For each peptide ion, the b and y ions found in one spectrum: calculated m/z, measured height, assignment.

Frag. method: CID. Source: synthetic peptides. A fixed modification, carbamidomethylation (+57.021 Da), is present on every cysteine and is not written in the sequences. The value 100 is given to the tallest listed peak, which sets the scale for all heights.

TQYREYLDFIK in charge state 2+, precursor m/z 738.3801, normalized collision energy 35
[230.1135, 2] [b2] [260.1969, 6] [y2] [318.1918, 1] [y5 2+] [393.1768, 1] [b3] [399.7234, 1] [y6 2+]
[407.2653, 37] [y3] [421.1956, 1] [b6 2+] [464.2448, 1] [y7 2+] [477.7376, 1] [b7 2+] [522.2922, 7] [y4]
[535.2511, 16] [b8 2+] [542.2953, 1] [y8 2+] [549.2780, 4] [b4] [608.7853, 9] [b9 2+] [623.8270, 3] [y9 2+]
[635.3763, 4] [y5] [665.3273, 1] [b10 2+] [678.3206, 6] [b5] [687.8563, 1] [y10 2+] [798.4396, 5] [y6]
[841.3839, 9] [b6] [927.4822, 5] [y7] [954.4680, 15] [b7] [1069.4949, 100] [b8] [1083.5834, 1] [y8]
[1216.5634, 48] [b9] [1246.6466, 3] [y9] [1329.6473, 43] [b10]

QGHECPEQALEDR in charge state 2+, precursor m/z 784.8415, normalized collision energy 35
[290.1459, 7] [y2] [323.1462, 2] [b3] [355.1398, 1] [b6 2+] [366.1878, 1] [y6 2+] [419.1885, 6] [y3]
[452.1888, 5] [b4] [479.2354, 1] [y8 2+] [519.2089, 1] [b9 2+] [532.2725, 8] [y4] [559.2507, 1] [y9 2+]
[603.3097, 10] [y5] [612.2195, 9] [b5] [623.7720, 2] [y10 2+] [640.2722, 2] [b11 2+] [692.3015, 100] [y11 2+]
[697.7857, 1] [b12 2+] [709.2722, 1] [b6] [720.8123, 7] [y12 2+] [731.3682, 11] [y6] [838.3148, 2] [b7]
[860.4108, 1] [y7] [957.4636, 41] [y8] [966.3734, 2] [b8] [1037.4105, 2] [b9] [1117.4943, 26] [y9]
[1150.4946, 2] [b10] [1246.5369, 12] [y10] [1279.5372, 2] [b11] [1383.5957, 1] [y11] [1394.5641, 4] [b12]
[1440.6172, 1] [y12]

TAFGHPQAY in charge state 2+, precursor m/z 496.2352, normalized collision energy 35
[173.0921, 25] [b2] [182.0812, 27] [y1] [253.1183, 24] [y2] [306.1505, 1] [b6 2+] [308.1479, 1] [y5 2+]
[320.1605, 6] [b3] [370.1797, 2] [b7 2+] [377.1819, 1] [b4] [381.1768, 1] [y3] [405.6983, 21] [b8 2+]
[410.1928, 35] [y7 2+] [445.7114, 6] [y8 2+] [478.2296, 47] [y4] [514.2408, 13] [b5] [611.2936, 2] [b6]
[615.2885, 2] [y5] [672.3100, 25] [y6] [739.3522, 27] [b7] [810.3893, 37] [b8] [819.3784, 100] [y7]
[890.4155, 2] [y8]

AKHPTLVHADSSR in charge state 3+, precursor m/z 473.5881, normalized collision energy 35
[175.0951, 1] [y3 2+] [175.1190, 1] [y1] [200.1394, 26] [b2] [262.1510, 1] [y2] [337.1983, 27] [b3]
[349.1830, 9] [y3] [374.2292, 2] [b7 2+] [386.1908, 2] [y7 2+] [434.2510, 4] [b4] [442.7329, 17] [y8 2+]
[442.7587, 17] [b8 2+] [464.2100, 12] [y4] [478.2773, 1] [b9 2+] [493.2567, 5] [y9 2+] [535.2471, 24] [y5]
[535.2987, 24] [b5] [541.7831, 100] [y10 2+] [610.3126, 84] [y11 2+] [622.8228, 1] [b12 2+] [648.3828, 1] [b6]
[672.3060, 12] [y6] [674.3600, 1] [y12 2+] [747.4512, 5] [b7] [771.3744, 3] [y7] [884.4584, 2] [y8]
[884.5101, 2] [b8] [985.5061, 6] [y9] [1082.5588, 1] [y10]

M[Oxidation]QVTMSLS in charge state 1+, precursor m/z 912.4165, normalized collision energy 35
[276.1013, 5] [b2] [306.1660, 1] [y3] [375.1697, 15] [b3] [437.2065, 1] [y4] [476.2173, 11] [b4]
[538.2542, 4] [y5] [607.2578, 22] [b5] [637.3225, 6] [y6] [694.2899, 22] [b6] [765.3811, 1] [y7]
[807.3739, 100] [b7]